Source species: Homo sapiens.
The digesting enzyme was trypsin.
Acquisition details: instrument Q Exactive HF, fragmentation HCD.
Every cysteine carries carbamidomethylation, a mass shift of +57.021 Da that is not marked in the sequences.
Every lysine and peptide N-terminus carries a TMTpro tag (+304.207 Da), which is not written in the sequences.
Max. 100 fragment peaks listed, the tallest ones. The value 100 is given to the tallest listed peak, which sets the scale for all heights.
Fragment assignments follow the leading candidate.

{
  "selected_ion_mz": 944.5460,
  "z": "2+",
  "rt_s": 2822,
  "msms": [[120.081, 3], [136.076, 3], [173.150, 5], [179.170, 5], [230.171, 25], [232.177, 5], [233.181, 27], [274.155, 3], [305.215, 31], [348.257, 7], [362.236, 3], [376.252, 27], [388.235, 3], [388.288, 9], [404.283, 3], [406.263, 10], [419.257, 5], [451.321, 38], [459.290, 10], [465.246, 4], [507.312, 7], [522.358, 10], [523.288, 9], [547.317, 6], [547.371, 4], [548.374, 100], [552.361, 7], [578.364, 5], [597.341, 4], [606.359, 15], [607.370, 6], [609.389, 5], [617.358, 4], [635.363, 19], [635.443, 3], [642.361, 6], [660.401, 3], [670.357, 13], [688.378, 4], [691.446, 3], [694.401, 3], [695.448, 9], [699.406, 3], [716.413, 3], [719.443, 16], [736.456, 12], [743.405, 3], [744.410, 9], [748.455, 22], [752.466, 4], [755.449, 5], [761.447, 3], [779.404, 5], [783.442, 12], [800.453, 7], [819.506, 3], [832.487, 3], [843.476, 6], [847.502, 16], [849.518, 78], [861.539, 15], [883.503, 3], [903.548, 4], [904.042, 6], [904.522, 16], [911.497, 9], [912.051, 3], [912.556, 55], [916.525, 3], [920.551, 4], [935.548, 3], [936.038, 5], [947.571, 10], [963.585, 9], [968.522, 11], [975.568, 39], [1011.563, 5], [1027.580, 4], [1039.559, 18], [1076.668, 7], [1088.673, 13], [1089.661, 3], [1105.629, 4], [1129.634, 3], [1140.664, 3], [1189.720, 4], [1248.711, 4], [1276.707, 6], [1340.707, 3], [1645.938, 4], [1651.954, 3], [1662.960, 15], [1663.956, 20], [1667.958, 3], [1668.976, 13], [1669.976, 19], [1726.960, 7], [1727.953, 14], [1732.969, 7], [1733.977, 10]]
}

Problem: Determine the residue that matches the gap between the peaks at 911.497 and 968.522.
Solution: Subtraction gives 57.025, which matches the residue mass of glycine (G) (57.021).

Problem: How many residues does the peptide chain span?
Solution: It contains 12 residues.

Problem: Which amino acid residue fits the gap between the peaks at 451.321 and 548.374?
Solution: Measured gap 97.053 versus residue mass 97.053: a match to proline (P).

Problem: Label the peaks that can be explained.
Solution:
mz,ion
451.321,y1
548.374,y2
695.448,y3
752.466,y4
849.518,y5
920.551,y6
1105.629,y8
376.252,b1
523.288,b2
670.357,b3
783.442,b4
911.497,b5
968.522,b6
1039.559,b7
1340.707,b10
832.487,y5-17
459.290,b2-64
606.359,b3-64
719.443,b4-64
847.502,b5-64
904.522,b6-64
1129.634,b9-64
1276.707,b10-64
348.257,a1
642.361,a3
755.449,a4
883.503,a5
1011.563,a7
120.081,imm(F)
305.215,tag ion

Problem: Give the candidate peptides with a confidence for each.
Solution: AM[+15.9949]FLQGAPGFPK
How sure: 0.90